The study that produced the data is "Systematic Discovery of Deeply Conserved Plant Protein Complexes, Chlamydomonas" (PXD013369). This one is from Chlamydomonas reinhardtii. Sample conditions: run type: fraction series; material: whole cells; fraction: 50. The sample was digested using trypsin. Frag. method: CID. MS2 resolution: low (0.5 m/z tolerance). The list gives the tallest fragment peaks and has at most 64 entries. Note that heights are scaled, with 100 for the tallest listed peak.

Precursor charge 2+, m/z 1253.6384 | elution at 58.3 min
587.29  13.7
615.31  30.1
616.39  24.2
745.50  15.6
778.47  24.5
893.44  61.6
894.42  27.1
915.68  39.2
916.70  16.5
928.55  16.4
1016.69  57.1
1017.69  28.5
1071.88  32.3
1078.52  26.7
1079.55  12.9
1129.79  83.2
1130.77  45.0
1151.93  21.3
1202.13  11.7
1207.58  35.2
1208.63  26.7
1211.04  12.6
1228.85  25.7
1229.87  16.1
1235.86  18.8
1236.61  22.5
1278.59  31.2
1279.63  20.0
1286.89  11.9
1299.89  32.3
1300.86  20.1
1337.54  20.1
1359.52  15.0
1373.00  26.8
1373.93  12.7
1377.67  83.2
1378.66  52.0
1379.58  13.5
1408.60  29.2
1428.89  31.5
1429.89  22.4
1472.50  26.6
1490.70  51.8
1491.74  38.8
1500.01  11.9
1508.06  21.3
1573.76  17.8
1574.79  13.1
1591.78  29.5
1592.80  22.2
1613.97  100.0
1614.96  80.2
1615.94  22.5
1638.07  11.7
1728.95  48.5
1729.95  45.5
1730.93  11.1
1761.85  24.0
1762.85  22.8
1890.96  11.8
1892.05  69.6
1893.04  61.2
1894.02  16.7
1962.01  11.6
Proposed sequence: GFC[Carbamidomethyl]HLYDGQEAVLTGIEAAITLK
Confidence: confident, 99%
Calculated mass: 2505.2574 Da
Error: +1.9 ppm
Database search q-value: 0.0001
Protein: Pyruvate dehydrogenase E1 component subunit alpha (CHLRE_07g337650v5, A0A2K3DKC3)
Taxon: Chlamydomonas reinhardtii
Neutral mass: 2505.262 Da
Assigned peaks: {"587.29": "a5", "615.31": "b5", "745.50": "y7", "778.47": "b6", "893.44": "b7", "894.42": "b7 13C", "915.68": "y9", "916.70": "y9 13C", "1016.69": "y10", "1017.69": "y10 13C", "1071.88": "y20^2+", "1078.52": "b9", "1079.55": "b9 13C", "1129.79": "y11", "1130.77": "y11 13C", "1151.93": "y21^2+", "1207.58": "b10", "1208.63": "b10 13C", "1228.85": "y12", "1229.87": "y12 13C", "1278.59": "b11", "1279.63": "b11 13C", "1299.89": "y13", "1300.86": "y13 13C", "1377.67": "b12", "1378.66": "b12 13C", "1428.89": "y14", "1429.89": "y14 13C", "1490.70": "b13", "1491.74": "b13 13C", "1573.76": "b14-H2O", "1591.78": "b14", "1592.80": "b14 13C", "1613.97": "y16", "1614.96": "y16 13C", "1728.95": "y17", "1729.95": "y17 13C", "1761.85": "b16", "1762.85": "b16 13C", "1890.96": "b17", "1892.05": "y18", "1893.04": "y18 13C", "1962.01": "b18"}